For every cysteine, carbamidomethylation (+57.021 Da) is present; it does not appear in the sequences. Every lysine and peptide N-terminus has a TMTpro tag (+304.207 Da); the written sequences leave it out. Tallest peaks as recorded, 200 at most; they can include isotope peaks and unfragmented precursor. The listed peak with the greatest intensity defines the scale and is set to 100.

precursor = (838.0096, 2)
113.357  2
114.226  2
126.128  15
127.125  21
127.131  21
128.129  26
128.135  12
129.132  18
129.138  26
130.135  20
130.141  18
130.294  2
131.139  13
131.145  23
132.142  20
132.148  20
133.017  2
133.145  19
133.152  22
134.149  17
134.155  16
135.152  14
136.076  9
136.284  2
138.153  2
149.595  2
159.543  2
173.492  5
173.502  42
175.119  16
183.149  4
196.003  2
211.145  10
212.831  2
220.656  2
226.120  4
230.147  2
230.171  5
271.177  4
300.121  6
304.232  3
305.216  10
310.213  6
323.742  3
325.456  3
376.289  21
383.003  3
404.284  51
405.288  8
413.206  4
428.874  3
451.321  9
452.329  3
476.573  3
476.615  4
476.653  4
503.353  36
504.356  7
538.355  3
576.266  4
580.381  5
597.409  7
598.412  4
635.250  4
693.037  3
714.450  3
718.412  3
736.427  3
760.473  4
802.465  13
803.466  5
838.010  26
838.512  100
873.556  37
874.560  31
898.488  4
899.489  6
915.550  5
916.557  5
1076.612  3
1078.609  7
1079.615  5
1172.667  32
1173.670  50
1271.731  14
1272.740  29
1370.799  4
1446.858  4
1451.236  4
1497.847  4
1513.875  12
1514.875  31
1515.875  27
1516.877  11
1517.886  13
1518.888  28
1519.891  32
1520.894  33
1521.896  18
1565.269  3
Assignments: y1 at 175.119; y5 at 597.409; y6 at 760.473; y7 at 873.556; y10 at 1172.667; y11 at 1271.731; b1 at 404.284; b2 at 503.353; b5 at 802.465; b6 at 915.550; b7 at 1078.609; y2-NH3 at 271.177; y5-NH3 at 580.381; a1 at 376.289; precursor^2 at 838.010; PSD internal at 300.121; PLV internal at 310.213; PSDL internal at 413.206; PSDLY internal at 576.266; immonium Y at 136.076; cleaved tag at 305.216; tag reporter at 126.128; tag reporter at 127.125; tag reporter at 127.131; tag reporter at 128.129; tag reporter at 128.135; tag reporter at 129.132; tag reporter at 129.138; tag reporter at 130.135; tag reporter at 130.141; tag reporter at 131.139; tag reporter at 131.145; tag reporter at 132.142; tag reporter at 132.148; tag reporter at 133.145; tag reporter at 133.152; tag reporter at 134.149; tag reporter at 134.155; tag reporter at 135.152; b1 13C at 405.288; b2 13C at 504.356; y5 13C at 598.412; b5 13C at 803.466; y7 13C at 874.560; b6 13C at 916.557; b7 13C at 1079.615
Peptide candidates:
#1 VVPSDLYPLVLR - very strong
Mods: only the fixed ones
Calculated monoisotopic mass: 1674.0041 Da
Precursor mass error: +0.3 ppm
Share of listed intensity explained: 56%
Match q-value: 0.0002
Protein match: Nucleolar and coiled-body phosphoprotein 1 (Nolc1, E9Q5C9)
Observed mass: 1674.005 Da
Residues the ladder does not order: P3-D5, P8-L11

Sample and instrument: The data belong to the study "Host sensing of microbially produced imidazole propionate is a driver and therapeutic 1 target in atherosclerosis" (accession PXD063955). Source organism: Mus musculus. The study tests whether the microbial metabolite imidazole propionate (ImP) drives atherosclerosis through the imidazoline-1 receptor in myeloid cells. Mouse bone marrow-derived macrophages and embryonic fibroblasts were treated in vitro with or without ImP (10 µM), with or without the receptor antagonist AGN192403, for 3 h, then analysed by proteomics and phosphoproteomics. Protease used: trypsin. Mass spectrometer: Orbitrap Fusion. Fragmentation method: HCD.